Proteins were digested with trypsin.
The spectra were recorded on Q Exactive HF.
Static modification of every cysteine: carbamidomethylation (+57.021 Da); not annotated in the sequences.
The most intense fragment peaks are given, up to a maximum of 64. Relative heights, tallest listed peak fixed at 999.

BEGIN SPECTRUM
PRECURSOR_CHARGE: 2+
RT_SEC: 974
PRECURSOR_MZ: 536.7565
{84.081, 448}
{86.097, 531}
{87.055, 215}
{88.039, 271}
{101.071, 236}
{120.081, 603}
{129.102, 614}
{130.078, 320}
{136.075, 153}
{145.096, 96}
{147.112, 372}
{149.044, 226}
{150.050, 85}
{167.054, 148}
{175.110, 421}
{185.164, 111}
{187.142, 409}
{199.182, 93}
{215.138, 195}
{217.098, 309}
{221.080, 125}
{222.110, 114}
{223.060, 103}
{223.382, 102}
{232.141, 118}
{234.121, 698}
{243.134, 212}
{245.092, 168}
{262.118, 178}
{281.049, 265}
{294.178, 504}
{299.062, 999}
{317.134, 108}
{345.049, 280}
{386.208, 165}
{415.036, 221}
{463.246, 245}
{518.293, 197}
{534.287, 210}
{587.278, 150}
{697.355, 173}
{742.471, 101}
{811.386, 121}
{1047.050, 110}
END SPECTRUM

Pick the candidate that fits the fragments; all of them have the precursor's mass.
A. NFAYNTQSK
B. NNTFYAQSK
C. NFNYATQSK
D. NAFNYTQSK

C, i.e. NFNYATQSK. b and y ions matched: 4 for A, 1 for B, 6 for C and 2 for D.

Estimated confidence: very high, 99%
Peak labels:
84.08 → imm. K-NH3
87.06 → a1
101.07 → imm. Q
120.08 → imm. F
129.10 → y1-H2O
136.08 → imm. Y
147.11 → y1
234.12 → a2
245.09 → b2-NH3
262.12 → b2
463.25 → y4
534.29 → y5
697.36 → y6
811.39 → y7